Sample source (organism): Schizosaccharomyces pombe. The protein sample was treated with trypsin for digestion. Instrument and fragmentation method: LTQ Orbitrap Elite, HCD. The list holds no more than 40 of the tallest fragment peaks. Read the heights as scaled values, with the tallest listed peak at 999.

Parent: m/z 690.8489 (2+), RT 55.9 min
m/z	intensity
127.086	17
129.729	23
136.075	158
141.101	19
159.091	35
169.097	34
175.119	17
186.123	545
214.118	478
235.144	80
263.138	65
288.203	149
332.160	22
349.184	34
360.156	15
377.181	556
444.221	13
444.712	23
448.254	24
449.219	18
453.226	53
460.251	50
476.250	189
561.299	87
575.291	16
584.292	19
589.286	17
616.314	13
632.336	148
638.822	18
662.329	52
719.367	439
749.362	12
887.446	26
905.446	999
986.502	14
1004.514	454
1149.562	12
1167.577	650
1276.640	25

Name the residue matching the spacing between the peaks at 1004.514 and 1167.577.
The match is tyrosine (Y): gap 163.063, residue mass 163.063.

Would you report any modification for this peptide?
Negative.

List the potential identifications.
NVYVWSATGDLR [99%]

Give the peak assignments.
175.119 y1
288.203 y2
460.251 y4
561.299 y5
632.336 y6
719.367 y7
905.446 y8
453.226 y8++
1004.514 y9
1167.577 y10
584.292 y10++
214.118 b2
377.181 b3
476.250 b4
662.329 b5
749.362 b6
444.221 y8-H2O++
444.712 y8-NH3++
986.502 y9-H2O
1149.562 y10-H2O
575.291 y10-H2O++
360.156 b3-NH3
186.123 a2
349.184 a3
448.254 a4
235.144 int. VY-CO
263.138 int. VY
449.219 int. YVW
136.075 immonium Y
159.091 immonium W